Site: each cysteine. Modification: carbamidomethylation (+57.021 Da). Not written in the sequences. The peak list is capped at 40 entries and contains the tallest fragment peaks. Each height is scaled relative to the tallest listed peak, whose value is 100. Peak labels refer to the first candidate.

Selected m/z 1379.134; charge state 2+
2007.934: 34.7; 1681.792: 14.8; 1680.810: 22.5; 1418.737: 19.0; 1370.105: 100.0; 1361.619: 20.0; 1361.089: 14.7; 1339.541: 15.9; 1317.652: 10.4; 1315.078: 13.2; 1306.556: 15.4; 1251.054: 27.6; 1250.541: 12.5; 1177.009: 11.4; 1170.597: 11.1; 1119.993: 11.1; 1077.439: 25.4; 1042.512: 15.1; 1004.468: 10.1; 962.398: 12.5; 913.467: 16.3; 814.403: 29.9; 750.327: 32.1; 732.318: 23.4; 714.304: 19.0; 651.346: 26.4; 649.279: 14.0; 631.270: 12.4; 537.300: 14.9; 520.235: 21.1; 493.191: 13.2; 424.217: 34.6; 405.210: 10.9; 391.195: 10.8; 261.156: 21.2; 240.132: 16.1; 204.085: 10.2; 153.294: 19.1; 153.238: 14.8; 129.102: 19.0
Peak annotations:
mz,ion
261.156,y2 +NK
424.217,y3 +Y
537.300,y4 +L
651.346,y5 +N
814.403,y6 +Y
913.467,y7 +V
1042.512,y8 +E
1170.597,y9 +K
1317.652,y10 +F
1418.737,y11 +T
1680.810,y13 +FD
2007.934,y16 +PDD
1004.468,y16++
1177.009,y19++ +DET
1250.541,y20++ +F
405.210,b3 +EKF
520.235,b4 +D
649.279,b5 +E
750.327,b6 +T
962.398,b8 +PD
1077.439,b9 +D
1339.541,b11 +FD
129.102,y1-H2O
240.132,b2-H2O
631.270,b5-H2O
732.318,b6-H2O
1370.105,precursor-H2O++
391.195,KFD internal
493.191,FDET internal
Leading candidate: EKFDETPDDFDTFKEVYNLYNK - 99%
Modified residues: none | Theoretical neutral mass: 2756.2494 Da | Explained intensity: 77% | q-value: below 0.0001

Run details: Source species: Marchantia polymorpha. Recorded for this sample: run type: fraction series; material: thallus with rhizoids; pooled conditions: Tak-1, Tak-2, Mpfer-1, Mpmri-1; extract: strong cation exchange fractionation; fraction: SCX fraction 8. The sample was digested using trypsin. MS instrument: Q Exactive Plus | fragmentation: HCD.